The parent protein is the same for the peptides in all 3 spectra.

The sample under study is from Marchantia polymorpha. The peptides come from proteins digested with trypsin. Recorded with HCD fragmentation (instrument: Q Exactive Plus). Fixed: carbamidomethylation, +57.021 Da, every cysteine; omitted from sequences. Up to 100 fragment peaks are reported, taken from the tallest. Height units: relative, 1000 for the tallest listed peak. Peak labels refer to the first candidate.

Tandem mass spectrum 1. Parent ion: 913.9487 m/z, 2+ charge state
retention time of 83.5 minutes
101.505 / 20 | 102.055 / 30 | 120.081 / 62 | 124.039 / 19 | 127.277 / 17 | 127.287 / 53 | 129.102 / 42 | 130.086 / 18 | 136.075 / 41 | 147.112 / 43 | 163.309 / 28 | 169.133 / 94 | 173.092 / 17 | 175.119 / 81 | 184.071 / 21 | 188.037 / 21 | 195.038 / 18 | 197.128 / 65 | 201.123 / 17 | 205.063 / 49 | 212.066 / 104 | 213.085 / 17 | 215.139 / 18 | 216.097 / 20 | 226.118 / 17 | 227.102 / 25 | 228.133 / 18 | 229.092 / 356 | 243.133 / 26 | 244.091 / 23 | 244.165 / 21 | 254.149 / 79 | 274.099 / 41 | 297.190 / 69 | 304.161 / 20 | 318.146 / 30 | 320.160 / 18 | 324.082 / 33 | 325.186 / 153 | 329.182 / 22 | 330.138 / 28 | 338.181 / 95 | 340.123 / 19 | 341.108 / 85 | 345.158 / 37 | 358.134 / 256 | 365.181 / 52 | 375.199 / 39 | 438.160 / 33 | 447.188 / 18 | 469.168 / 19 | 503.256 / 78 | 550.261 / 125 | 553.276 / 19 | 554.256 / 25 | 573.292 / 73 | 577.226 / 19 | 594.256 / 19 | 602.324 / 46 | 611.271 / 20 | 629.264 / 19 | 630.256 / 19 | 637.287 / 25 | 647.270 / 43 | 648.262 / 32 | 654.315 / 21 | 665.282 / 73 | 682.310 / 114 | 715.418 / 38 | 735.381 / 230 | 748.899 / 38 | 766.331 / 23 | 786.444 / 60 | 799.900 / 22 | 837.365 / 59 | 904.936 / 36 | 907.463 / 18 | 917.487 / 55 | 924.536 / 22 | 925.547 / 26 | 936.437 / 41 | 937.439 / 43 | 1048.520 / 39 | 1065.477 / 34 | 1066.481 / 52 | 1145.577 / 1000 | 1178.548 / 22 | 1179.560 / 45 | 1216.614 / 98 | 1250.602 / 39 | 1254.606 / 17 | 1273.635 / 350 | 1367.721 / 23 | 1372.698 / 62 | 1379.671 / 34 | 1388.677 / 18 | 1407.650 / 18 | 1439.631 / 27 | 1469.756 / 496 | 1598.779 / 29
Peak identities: 102.055 = immonium E | 169.133 = internal-PV-CO | 175.119 = y1 | 197.128 = internal-PV | 212.066 = b2-NH3 | 216.097 = internal-NE-CO | 226.118 = internal-GAP | 227.102 = internal-EP | 228.133 = internal-VQ | 229.092 = b2 | 244.091 = internal-NE | 254.149 = internal-PVG | 304.161 = y2 | 325.186 = internal-PVGA | 330.138 = a3 | 340.123 = b3-H2O | 341.108 = b3-NH3 | 358.134 = b3 | 375.199 = y3 | 438.160 = b4-NH3 | 503.256 = y4 | 553.276 = internal-PVGAPM | 554.256 = b5 | 573.292 = y10++ | 594.256 = b6-NH3 | 602.324 = y5 | 611.271 = b6 | 654.315 = a7 | 665.282 = b7-NH3 | 682.310 = b7 | 735.381 = y14++ | 786.444 = y7 | 799.900 = y15++ | 904.936 = p-H2O++ | 917.487 = y8 | 1048.520 = y9 | 1145.577 = y10 | 1216.614 = y11 | 1273.635 = y12 | 1372.698 = y13 | 1469.756 = y14
Top candidate: NNEPVGAPMMALVQAER
Certainty: confident

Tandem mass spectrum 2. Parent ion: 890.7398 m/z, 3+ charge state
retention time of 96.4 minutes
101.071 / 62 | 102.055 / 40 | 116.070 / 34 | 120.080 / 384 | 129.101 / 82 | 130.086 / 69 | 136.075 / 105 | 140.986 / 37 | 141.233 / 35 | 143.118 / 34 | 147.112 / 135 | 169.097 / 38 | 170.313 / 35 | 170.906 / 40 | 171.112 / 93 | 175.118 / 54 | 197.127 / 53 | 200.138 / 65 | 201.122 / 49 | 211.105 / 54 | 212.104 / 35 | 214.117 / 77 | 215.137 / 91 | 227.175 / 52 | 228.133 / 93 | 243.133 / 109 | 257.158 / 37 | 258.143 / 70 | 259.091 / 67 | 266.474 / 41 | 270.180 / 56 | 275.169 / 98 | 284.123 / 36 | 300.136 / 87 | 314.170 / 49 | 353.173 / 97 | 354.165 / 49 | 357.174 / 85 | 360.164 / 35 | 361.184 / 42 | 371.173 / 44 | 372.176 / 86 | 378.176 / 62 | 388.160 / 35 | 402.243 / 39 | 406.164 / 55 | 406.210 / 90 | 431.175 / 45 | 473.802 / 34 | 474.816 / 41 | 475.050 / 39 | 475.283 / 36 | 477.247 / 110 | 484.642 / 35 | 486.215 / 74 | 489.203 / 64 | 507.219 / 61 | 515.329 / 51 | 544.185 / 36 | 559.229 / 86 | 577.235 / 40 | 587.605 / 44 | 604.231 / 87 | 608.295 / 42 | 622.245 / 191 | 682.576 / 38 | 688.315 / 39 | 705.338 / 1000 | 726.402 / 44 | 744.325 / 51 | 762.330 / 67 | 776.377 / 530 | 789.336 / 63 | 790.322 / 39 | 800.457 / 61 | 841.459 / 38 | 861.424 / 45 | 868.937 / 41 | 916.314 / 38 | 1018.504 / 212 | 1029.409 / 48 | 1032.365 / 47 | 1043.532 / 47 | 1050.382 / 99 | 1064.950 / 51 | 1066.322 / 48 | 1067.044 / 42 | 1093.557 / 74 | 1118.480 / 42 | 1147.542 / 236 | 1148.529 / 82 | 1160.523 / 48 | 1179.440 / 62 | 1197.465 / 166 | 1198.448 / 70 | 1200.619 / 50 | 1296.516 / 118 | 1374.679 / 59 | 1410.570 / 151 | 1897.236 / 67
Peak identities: 101.071 = immonium Q | 102.055 = immonium E | 120.080 = immonium F | 129.101 = y1-H2O | 130.086 = y1-NH3 | 147.112 = y1 | 169.097 = internal-AP | 200.138 = internal-NL-CO | 214.117 = internal-VN | 215.137 = internal-LE-CO | 228.133 = internal-NL | 243.133 = internal-LE | 257.158 = y2-H2O | 258.143 = y2-NH3 | 259.091 = internal-EE | 275.169 = y2 | 300.136 = internal-APM | 314.170 = internal-ELA | 353.173 = y6++ | 354.165 = internal-LEE-H2O | 357.174 = internal-NLE | 361.184 = internal-FVN | 371.173 = internal-APMA | 372.176 = internal-LEE | 388.160 = b5-H2O | 406.210 = y3 | 431.175 = internal-PMAM | 477.247 = y4 | 486.215 = internal-NLEE | 489.203 = b6-H2O | 507.219 = b6 | 604.231 = b7-H2O | 622.245 = b7 | 688.315 = y6-NH3 | 705.338 = y6 | 776.377 = y7 | 1018.504 = y9 | 1147.542 = y10 | 1179.440 = b12-H2O | 1197.465 = b12 | 1374.679 = y12 | 1410.570 = b14
Top candidate: GSGGFTDPSDEFVNLEELAPMAMQK
Certainty: confident

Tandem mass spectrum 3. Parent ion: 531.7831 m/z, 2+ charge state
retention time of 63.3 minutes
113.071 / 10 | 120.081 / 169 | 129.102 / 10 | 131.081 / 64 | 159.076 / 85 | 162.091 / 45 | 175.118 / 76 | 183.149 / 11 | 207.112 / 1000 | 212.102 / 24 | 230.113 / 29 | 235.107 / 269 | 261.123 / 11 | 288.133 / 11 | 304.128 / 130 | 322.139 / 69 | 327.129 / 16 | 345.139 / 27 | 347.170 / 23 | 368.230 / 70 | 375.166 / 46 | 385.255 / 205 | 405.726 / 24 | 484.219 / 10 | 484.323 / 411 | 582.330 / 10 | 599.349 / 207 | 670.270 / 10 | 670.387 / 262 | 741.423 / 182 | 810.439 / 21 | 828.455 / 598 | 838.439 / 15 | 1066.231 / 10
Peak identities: 120.081 = immonium F | 131.081 = internal-SA-CO | 159.076 = internal-SA | 175.118 = y1 | 207.112 = a2 | 212.102 = internal-SAA-H2O | 230.113 = internal-SAA | 235.107 = b2 | 304.128 = b3-H2O | 322.139 = b3 | 345.139 = internal-SAAD | 368.230 = y3-NH3 | 375.166 = b4-H2O | 385.255 = y3 | 405.726 = y8-H2O++ | 484.323 = y4 | 599.349 = y5 | 670.387 = y6 | 741.423 = y7 | 810.439 = y8-H2O | 828.455 = y8
Top candidate: SFSAADVPIR
Certainty: confident

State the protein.
LysM domain-containing protein (AXG93_4448s1050, A0A176VD03).